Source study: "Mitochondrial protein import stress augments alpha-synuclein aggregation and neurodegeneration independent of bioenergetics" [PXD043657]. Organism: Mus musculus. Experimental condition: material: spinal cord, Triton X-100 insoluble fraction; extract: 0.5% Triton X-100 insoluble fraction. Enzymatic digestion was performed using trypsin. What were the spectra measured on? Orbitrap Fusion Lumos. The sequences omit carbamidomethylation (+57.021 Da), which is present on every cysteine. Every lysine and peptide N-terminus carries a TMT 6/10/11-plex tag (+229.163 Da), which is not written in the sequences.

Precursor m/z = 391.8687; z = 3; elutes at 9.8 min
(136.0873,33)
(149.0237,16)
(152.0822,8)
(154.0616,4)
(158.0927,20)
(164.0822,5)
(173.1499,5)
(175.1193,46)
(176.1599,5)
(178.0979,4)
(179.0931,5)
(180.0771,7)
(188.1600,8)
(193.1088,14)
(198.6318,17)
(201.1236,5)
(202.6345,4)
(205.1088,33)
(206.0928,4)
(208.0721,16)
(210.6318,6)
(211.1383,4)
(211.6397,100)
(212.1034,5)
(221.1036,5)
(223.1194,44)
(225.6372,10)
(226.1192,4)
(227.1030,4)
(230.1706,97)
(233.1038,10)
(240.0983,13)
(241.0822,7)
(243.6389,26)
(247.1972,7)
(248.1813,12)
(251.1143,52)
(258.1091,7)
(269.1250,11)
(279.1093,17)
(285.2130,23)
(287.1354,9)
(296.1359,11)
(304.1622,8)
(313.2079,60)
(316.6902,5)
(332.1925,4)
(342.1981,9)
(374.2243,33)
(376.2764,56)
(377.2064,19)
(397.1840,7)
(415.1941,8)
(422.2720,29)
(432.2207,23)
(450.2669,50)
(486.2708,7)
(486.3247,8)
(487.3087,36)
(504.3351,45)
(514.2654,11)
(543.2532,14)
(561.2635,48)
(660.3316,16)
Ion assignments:
- 175.1193: y1 +R
- 304.1622: y2 +E
- 432.2207: y3 +Q
- 561.2635: y4 +E
- 660.3316: y5 +V
- 377.2064: b1 +M(+15.99)
- 514.2654: b2 +H
- 158.0927: y1-NH3
- 287.1354: y2-NH3
- 415.1941: y3-NH3
- 543.2532: y4-H2O
- 450.2669: b2-CH4SO
- 486.2708: a2
- 230.1706: whole tag
Proposed peptide: M(+15.99)HVEQER
How sure: 0.99
Alternatives: none
PTMs: oxidation on M1
Elemental formula: C45[13C]4H81N14[15N]O16S
Monoisotopic mass: 1172.5811 Da
Precursor error: +2.7 ppm
Explained intensity: 30%
Bonds covered: 6 of 6
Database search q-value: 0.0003
Protein's organism: Mus musculus
Measured neutral mass: 1172.584 Da
Stretches of unproven order: none